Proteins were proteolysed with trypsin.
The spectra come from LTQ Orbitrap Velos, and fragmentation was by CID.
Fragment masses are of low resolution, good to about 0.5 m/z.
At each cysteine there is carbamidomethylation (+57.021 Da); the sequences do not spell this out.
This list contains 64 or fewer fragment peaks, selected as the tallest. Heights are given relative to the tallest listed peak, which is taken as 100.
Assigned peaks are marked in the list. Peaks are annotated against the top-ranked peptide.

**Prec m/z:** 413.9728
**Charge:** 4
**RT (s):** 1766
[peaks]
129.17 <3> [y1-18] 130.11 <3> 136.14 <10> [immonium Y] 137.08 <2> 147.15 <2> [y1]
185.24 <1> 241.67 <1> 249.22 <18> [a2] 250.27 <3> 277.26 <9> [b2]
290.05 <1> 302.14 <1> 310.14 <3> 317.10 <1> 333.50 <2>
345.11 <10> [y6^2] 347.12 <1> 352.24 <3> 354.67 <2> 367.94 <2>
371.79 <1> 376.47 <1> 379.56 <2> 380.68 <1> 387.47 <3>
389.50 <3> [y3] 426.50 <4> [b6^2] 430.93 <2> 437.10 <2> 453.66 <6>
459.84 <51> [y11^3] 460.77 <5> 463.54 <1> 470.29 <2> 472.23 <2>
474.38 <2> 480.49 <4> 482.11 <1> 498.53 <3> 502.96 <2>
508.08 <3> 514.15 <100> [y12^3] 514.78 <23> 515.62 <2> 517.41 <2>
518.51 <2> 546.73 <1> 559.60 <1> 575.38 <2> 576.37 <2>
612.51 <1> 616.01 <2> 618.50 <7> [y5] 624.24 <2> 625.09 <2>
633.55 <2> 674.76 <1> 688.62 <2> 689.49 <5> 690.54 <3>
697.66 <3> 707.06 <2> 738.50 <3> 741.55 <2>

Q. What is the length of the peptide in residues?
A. The peptide has 13 residues.

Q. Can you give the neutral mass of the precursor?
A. Multiplying (m/z − 1.00728) by 4 gives a neutral mass of 1651.862 Da.

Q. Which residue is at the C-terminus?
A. It is lysine (K).

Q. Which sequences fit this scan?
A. IYERCELATKLEK (confidence 99%)

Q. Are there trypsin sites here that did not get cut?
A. 2 left uncut: after R4 and K10.

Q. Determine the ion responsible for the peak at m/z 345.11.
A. At m/z 345.11: y6^2, corresponding to the last 6 residues (ATKLEK), charge 2+.

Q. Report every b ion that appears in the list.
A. b2 and b6.